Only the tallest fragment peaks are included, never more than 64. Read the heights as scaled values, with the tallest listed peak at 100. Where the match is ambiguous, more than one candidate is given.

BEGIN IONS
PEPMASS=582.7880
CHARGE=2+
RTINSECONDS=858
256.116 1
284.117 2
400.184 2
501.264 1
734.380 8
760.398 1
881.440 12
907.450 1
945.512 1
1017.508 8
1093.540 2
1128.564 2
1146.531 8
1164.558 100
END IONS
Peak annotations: 734.380 -> y(6), 881.440 -> y(7), 1017.508 -> b(8)
Ranked matches:
- [+26.0157]-AWFNEKSKE	35%
Precursor neutral mass: 1163.561 Da

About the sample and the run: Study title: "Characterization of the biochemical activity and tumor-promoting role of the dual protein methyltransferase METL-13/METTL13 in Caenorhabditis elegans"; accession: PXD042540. Species of origin: Caenorhabditis elegans. The protease here was Glu-C.